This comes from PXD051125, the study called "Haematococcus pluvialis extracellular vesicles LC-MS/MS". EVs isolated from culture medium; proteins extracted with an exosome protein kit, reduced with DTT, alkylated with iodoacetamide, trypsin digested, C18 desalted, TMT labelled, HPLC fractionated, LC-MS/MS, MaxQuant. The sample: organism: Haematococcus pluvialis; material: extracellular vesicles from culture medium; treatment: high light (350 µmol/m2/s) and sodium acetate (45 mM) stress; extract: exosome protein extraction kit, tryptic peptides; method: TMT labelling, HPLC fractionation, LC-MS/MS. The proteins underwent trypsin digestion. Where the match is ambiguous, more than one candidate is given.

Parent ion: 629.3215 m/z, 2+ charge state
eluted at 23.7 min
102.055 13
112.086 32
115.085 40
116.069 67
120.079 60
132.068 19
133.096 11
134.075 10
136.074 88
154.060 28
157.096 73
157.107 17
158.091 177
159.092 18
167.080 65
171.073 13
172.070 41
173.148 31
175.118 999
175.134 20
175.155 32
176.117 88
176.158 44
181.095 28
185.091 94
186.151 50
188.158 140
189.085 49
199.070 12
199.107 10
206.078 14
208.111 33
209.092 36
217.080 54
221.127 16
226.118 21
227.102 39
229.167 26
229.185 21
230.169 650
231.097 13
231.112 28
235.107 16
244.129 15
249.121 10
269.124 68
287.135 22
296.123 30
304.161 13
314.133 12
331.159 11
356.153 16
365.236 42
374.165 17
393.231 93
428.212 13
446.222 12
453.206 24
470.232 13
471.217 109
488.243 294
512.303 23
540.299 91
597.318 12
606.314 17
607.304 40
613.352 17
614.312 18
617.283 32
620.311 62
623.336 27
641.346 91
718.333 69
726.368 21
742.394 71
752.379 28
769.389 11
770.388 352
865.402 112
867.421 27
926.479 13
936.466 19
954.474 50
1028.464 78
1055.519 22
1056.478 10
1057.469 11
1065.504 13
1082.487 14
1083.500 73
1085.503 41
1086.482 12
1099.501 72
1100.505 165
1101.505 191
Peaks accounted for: 175.118 -> y1 +R; 304.161 -> y2 +E; 488.243 -> y4 +PS; 617.283 -> y5 +E; 718.333 -> y6 +T; 865.402 -> y7 +F; 393.231 -> b1 +[TMT6plex]-Y; 540.299 -> b2 +F; 641.346 -> b3 +T; 770.388 -> b4 +E; 954.474 -> b6 +PS; 157.107 -> y1-H2O; 158.091 -> y1-NH3; 287.135 -> y2-NH3; 374.165 -> y3-NH3; 470.232 -> y4-H2O; 471.217 -> y4-NH3; 623.336 -> b3-H2O; 752.379 -> b4-H2O; 936.466 -> b6-H2O; 1065.504 -> b7-H2O; 365.236 -> a1; 512.303 -> a2; 613.352 -> a3; 742.394 -> a4; 926.479 -> a6; 620.311 -> prec-H2O(2+); 157.096 -> internal PS-CO; 167.080 -> internal PS-H2O; 185.091 -> internal PS; 189.085 -> internal SE-CO; 199.070 -> internal SE-H2O; 199.107 -> internal EP-CO; 209.092 -> internal EP-H2O; 217.080 -> internal SE; 221.127 -> internal FT-CO; 227.102 -> internal EP; 231.097 -> internal TE; 231.112 -> internal FT-H2O; 249.121 -> internal FT; 296.123 -> internal EPS-H2O; 314.133 -> internal EPS; 102.055 -> imm E; 112.086 -> imm R-NH3; 120.079 -> imm F; 136.074 -> imm Y; 230.169 -> cleaved tag
Peptide call: [TMT6plex]-YFTEPSER (99%)
Formula: C54[13C]4H85N12[15N]O18
Precursor mass error: +3.5 ppm
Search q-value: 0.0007
Source protein: Cyanobacterial aminoacyl-tRNA synthetase CAAD domain-containing protein (HaLaN_10459, A0A699YXN3)
Neutral mass: 1256.628 Da